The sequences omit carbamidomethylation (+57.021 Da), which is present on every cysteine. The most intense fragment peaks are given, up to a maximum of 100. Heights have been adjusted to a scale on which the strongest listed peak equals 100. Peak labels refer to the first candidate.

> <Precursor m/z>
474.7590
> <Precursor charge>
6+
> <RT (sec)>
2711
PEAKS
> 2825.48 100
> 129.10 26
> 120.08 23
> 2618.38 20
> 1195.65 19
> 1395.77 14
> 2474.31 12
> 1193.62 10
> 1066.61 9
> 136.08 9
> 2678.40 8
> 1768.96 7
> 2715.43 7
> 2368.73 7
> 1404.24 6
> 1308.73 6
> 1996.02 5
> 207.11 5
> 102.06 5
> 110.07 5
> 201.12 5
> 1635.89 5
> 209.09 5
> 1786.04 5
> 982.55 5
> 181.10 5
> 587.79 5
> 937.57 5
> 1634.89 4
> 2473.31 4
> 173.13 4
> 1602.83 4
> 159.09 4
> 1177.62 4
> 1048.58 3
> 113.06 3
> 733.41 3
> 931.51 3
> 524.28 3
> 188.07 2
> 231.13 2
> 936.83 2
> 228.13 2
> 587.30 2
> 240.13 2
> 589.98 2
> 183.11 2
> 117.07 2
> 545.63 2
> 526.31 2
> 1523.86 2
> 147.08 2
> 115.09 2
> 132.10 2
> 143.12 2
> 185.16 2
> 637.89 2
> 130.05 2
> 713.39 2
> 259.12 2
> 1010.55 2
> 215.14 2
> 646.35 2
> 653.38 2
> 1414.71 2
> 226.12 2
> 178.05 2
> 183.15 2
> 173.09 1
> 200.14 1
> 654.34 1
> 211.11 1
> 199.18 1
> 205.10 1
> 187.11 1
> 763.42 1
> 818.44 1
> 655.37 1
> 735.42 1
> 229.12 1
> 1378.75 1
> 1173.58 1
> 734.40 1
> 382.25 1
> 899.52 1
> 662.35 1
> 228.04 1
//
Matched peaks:
102.06  Imm-E
120.08  Imm-F
209.09  b2-NH3
226.12  b2
382.25  internal PRK
587.30  b11-H2O(2+)
587.79  b11-NH3(2+)
589.98  y14(3+)
646.35  y10-NH3(2+)
733.41  b7-H2O
734.40  b7-NH3
818.44  y13-NH3(2+)
937.57  y7
1048.58  y8-H2O
1066.61  y8
1173.58  b11-H2O
1195.65  y9
1308.73  y10
1378.75  y11-NH3
1395.77  y11
1523.86  y12
1634.89  y13-H2O
1635.89  y13-NH3
1996.02  y16
2474.31  y20
2618.38  y22
2678.40  b23
2715.43  y23
Sequences that fit:
1. QPGSPRKPPMDEKSLEEARKIFRF, probability 0.90
Chemical formula: C126H203N37O36S
Calculated monoisotopic mass: 2842.4912 Da
Precursor mass error: +6.7 ppm
Backbone bonds with an ion: 12 of 23
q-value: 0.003
Order not shown by the fragments: G3-S4, P5-P8, P9-M10, D11-E12, A18-R23

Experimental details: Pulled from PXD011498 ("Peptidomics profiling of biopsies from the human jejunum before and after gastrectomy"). The specimen is from Homo sapiens. Biopsies were homogenised in 6 M guanidine HCl, proteins were precipitated with 80% acetonitrile, and peptides were cleaned by HLB micro-elution SPE, then reduced and alkylated. Nano/normal-flow LC-MS/MS ran on a Q Exactive Plus with data-dependent acquisition; peptides were identified in Peaks. Recorded for this sample: material: jejunum biopsy tissue; extract: peptides, guanidine HCl homogenate, acetonitrile precipitation, HLB solid phase extraction, reduced and alkylated. Which protease was used? None; the peptides were measured undigested.